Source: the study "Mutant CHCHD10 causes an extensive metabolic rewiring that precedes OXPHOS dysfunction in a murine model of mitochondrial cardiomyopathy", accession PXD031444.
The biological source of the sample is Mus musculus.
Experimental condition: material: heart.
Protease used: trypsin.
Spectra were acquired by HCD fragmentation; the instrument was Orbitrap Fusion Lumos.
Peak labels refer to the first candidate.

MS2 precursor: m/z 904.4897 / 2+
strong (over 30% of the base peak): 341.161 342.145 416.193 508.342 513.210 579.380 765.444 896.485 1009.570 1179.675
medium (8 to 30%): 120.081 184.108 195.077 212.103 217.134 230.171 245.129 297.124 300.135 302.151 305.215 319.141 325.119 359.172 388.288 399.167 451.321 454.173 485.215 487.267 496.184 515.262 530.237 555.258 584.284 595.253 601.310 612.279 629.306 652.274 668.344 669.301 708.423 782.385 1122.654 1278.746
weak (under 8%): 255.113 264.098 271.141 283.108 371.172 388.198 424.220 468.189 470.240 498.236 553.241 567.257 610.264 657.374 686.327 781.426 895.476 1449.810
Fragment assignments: {"451.32": "y1 +K[TMTpro]", "508.34": "y2 +G", "579.38": "y3 +A", "708.42": "y4 +E", "765.44": "y5 +G", "896.49": "y6 +M", "1009.57": "y7 +L", "1122.65": "y8 +L", "1179.68": "y9 +G", "1278.75": "y10 +V", "1449.81": "y12 +GN", "212.10": "b2 +NP", "359.17": "b3 +F", "416.19": "b4 +G", "530.24": "b5 +N", "629.31": "b6 +V", "686.33": "b7 +G", "195.08": "b2-NH3", "341.16": "b3-H2O", "342.15": "b3-NH3", "399.17": "b4-NH3", "513.21": "b5-NH3", "612.28": "b6-NH3", "669.30": "b7-NH3", "782.39": "b8-NH3", "184.11": "a2", "388.20": "a4", "601.31": "a6", "217.13": "internal-PF-CO", "245.13": "internal-PF", "271.14": "internal-GNV", "302.15": "internal-PFG", "319.14": "internal-FGN", "515.26": "internal-PFGNV", "120.08": "imm(F)", "305.22": "whole tag"}
Ranking:
1) NPFGNVGLLMGEAGK[TMTpro] [99%]
Mods: a TMTpro tag on K15
Monoisotopic mass: 1806.9623 Da
Matched intensity: 78%
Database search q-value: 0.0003
Protein: Very long-chain specific acyl-CoA dehydrogenase, mitochondrial (Acadvl, P50544)
Position in protein: 494-508